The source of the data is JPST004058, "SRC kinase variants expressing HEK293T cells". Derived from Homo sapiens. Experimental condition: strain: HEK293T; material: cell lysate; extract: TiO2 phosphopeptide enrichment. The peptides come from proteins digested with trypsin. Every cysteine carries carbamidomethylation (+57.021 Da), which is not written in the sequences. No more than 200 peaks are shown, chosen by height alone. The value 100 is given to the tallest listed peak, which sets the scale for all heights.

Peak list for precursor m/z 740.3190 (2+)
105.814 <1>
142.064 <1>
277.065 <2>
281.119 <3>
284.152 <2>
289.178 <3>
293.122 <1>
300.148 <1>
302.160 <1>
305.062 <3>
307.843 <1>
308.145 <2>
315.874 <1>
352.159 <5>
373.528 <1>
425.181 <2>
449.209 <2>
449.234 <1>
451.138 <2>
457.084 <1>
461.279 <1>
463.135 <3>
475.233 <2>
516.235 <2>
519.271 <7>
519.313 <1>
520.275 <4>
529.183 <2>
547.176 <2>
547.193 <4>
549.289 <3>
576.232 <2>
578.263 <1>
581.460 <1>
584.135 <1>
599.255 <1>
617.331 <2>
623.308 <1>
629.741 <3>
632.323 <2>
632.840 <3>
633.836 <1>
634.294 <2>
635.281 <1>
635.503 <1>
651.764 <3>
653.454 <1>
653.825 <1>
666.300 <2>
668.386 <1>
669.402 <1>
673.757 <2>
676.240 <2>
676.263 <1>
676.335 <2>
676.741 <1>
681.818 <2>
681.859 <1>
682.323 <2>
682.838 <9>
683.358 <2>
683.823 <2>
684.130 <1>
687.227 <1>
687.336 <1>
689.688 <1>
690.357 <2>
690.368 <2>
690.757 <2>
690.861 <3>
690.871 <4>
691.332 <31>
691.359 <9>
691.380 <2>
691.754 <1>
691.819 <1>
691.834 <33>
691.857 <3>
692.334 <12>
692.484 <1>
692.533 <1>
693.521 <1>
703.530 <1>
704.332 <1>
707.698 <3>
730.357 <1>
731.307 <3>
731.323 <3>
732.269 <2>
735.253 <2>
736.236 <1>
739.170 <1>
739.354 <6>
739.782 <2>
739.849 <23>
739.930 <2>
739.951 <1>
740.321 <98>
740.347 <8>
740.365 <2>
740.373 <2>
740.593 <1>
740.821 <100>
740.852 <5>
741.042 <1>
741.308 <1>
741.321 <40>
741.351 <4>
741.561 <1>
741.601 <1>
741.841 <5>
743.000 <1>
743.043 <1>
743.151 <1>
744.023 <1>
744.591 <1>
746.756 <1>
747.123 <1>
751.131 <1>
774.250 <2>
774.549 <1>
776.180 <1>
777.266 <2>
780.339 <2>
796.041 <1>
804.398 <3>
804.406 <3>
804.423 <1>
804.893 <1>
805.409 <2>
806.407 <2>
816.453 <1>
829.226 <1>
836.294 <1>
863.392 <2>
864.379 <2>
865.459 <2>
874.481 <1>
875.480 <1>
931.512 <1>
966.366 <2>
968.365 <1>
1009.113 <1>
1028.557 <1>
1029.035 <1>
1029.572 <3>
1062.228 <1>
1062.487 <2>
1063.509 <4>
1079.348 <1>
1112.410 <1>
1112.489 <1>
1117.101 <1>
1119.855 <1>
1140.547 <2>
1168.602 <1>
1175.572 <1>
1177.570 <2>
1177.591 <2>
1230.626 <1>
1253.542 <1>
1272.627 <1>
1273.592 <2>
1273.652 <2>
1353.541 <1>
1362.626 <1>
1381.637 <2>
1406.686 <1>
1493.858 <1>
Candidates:
1. HS[+79.9663]LEEGLDMVNR - firm
PTMs: phosphorylation on S2; Calculated mass: 1478.6225 Da; Mass error: +0.6 ppm; Matched intensity: 28%; Protein match: PABIR family member 2 (PABIR2, Q7Z309); Location: 57-68; Organism: Homo sapiens; Order taken from the database: H1-S2, G6-L7, M9-R12
Fragment assignments:
519.271: y4
634.294: y5 +D
804.406: y7 +GL
1062.487: y9 +EE
1175.572: y10 +L
305.062: b2 +HS[+79.9663]
547.193: b4 +LE
676.240: b5 +E
730.357: y6-NH3
449.209: b4-H3PO4
529.183: b4-H2O
578.263: b5-H3PO4
635.281: b6-H3PO4
863.392: b8-H3PO4
277.065: a2
691.332: prec-H3PO4²⁺
731.307: prec-H2O²⁺
740.321: prec²⁺
520.275: y4 13C
805.409: y7 13C